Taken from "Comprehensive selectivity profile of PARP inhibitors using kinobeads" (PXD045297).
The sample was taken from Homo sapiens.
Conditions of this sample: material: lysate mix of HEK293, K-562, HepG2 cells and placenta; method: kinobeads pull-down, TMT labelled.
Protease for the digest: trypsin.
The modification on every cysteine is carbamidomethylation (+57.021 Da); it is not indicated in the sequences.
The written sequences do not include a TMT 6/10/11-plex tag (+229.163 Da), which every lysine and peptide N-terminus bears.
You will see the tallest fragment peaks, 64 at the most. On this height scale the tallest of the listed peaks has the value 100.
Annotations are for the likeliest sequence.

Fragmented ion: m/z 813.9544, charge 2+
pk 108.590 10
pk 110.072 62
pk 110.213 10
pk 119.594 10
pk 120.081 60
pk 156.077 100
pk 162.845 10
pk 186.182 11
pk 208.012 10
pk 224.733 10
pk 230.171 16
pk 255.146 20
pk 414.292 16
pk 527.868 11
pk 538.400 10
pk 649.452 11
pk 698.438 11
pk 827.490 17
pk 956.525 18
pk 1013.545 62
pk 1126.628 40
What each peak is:
| m/z | ion |
|---|---|
| 156.077 | y1 +H |
| 255.146 | y2 +V |
| 414.292 | b2 +IA |
| 698.438 | b5 +LGN |
| 827.490 | b6 +E |
| 956.525 | b7 +E |
| 1013.545 | b8 +G |
| 1126.628 | b9 +L |
| 110.072 | imm(H) |
| 120.081 | imm(F) |
| 230.171 | whole tag |
Proposed peptides:
1. IALGNEEGLFVVH (confidence 99%)
Chemical formula: C72[13C]4H120N17[15N]O21 | Precursor mass error: -2.3 ppm | Intensity explained: 80% | Bonds covered: 8 of 12 | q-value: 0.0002 | Specificity: one end was not made by the enzyme